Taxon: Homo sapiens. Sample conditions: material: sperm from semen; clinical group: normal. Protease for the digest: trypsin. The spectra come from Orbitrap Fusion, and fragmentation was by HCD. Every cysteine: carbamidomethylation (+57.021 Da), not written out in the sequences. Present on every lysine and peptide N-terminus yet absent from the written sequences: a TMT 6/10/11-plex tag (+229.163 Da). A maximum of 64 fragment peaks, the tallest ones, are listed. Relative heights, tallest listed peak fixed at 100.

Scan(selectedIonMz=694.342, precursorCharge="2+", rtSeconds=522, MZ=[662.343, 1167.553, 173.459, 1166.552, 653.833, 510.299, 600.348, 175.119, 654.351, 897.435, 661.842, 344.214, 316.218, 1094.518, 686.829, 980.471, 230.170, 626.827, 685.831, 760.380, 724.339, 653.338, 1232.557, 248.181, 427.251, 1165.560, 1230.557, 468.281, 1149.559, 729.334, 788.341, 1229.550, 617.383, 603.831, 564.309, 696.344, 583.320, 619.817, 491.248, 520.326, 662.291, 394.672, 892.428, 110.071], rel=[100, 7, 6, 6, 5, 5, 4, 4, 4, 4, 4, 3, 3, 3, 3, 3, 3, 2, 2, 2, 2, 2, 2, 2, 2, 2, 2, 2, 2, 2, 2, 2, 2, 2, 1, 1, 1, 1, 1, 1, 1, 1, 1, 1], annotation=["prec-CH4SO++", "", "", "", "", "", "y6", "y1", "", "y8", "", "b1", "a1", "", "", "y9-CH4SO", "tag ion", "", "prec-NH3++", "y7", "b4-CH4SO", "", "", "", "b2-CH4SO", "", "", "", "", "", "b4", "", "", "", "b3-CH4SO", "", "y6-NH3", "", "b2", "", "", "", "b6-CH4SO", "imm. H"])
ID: NM[+15.9949]HCPASGIR
Confidence: probable, 90%
Modifications: oxidation on M2
Share of listed intensity explained: 66%
Backbone bonds with an ion: 5 of 9
Neutral mass: 1386.669 Da
Order taken from the database: P5-I9